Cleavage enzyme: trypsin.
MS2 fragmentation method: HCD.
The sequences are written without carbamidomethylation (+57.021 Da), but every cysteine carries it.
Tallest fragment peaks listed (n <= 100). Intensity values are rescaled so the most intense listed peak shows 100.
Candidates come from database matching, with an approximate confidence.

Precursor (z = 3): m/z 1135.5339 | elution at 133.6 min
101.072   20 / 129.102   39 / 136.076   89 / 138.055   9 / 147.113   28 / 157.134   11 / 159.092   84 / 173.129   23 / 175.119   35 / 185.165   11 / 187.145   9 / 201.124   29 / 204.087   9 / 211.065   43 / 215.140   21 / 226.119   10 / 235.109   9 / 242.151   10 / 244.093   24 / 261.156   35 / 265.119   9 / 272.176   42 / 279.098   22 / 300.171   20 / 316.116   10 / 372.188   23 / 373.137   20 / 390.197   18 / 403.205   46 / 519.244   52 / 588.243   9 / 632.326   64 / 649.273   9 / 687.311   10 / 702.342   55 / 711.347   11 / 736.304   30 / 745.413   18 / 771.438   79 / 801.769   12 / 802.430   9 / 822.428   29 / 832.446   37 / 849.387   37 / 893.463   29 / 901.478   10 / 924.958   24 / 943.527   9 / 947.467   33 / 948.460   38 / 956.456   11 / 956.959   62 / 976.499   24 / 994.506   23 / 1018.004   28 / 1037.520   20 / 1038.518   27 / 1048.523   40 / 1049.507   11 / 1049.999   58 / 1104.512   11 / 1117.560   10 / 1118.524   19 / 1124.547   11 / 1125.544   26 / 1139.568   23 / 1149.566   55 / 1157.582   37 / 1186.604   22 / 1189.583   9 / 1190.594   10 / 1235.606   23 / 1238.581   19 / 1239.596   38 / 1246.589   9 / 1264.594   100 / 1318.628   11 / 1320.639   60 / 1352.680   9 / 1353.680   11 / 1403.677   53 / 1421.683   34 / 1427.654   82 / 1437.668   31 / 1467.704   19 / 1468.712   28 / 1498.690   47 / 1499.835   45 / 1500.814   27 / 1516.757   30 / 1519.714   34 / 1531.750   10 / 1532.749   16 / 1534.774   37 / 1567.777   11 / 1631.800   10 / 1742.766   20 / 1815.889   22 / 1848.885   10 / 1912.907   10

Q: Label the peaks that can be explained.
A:
147.113: y1 +K
261.156: y2 +N
390.197: y3 +E
519.244: y4 +E
632.326: y5 +L
745.413: y6 +L
832.446: y7 +S
947.467: y8 +D
1048.523: y9 +T
1149.566: y10 +T
1264.594: y11 +D
1427.654: y12 +Y
1498.690: y13 +A
1742.766: y15 +DE
300.171: b2 +WI
822.428: b7
893.463: b8 +A
994.506: b9 +T
1157.582: b10 +Y
1320.639: b11 +Y
1421.683: b12 +T
711.347: b12++
1534.774: b13 +I
129.102: y1-H2O
372.188: y3-H2O
1246.589: y11-H2O
403.205: b7-NH3++
976.499: b9-H2O
1139.568: b10-H2O
1403.677: b12-H2O
702.342: b12-H2O++
1516.757: b13-H2O
272.176: a2
173.129: internal SL-CO
187.145: internal TI-CO
201.124: internal SL
215.140: internal TI
235.109: internal AY
242.151: internal IQ
244.093: internal QD
265.119: internal TY
279.098: internal YD
316.116: internal DEA
373.137: internal QDE
101.072: immonium Q
136.076: immonium Y
159.092: immonium W

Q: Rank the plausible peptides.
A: WIQSGHIATYYTIQDEAYDTTDSLLEENK 0.99

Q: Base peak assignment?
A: m/z 1264.594: y11, the last 11 residues (DTTDSLLEENK), charge 1+.

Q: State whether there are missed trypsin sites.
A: Zero.

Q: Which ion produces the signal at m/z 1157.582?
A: The ion at m/z 1157.582 is b10, corresponding to the first 10 residues (WIQSGHIATY), charge 1+.